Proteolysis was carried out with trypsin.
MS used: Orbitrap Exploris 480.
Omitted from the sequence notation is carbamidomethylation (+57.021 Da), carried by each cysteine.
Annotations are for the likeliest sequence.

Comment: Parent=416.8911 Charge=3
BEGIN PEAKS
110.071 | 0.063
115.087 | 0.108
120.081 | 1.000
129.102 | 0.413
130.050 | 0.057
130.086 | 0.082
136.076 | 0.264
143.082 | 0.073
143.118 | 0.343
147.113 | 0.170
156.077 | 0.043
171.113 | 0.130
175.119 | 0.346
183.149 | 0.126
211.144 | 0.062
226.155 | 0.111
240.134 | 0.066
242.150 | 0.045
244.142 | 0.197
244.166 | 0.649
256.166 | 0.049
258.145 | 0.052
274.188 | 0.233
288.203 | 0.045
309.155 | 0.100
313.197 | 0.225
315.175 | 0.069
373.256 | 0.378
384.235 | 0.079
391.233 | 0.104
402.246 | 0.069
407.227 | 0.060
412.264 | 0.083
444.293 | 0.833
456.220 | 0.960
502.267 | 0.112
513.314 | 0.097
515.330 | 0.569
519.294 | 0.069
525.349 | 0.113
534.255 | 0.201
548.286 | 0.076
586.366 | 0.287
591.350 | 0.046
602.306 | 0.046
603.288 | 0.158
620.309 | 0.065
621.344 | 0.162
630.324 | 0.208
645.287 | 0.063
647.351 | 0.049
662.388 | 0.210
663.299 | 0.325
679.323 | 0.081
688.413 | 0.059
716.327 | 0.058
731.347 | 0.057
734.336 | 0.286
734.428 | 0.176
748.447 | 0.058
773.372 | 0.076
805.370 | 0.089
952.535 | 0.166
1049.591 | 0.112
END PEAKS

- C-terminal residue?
  Arginine, R.

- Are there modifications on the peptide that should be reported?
  No.

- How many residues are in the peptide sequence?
  It has 11 residues.

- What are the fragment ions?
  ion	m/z
y1 +R	175.119
y2 +V	274.188
y3 +V	373.256
y4 +A	444.293
y5 +A	515.330
y6 +A	586.366
b2 +KE	258.145
b4 +EF	534.255
b5 +E	663.299
b6 +A	734.336
b7 +A	805.370
b2-H2O	240.134
b5-H2O	645.287
b6-H2O	716.327
internal AA-CO	115.087
internal AA	143.082
internal AV-CO	143.118
internal AV	171.113
internal AAV	242.150
immonium F	120.081

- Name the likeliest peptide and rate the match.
  KEEFEAAAVVR 99%
Apparently also in the isolation window: RSPDFQQFPK, 3+, precursor 417.22. Ions: y1 147.113, b2 244.142, y2 244.166, y3 391.233, b4 456.220, y4 519.294, b5 603.288, y5 647.351, b6 731.347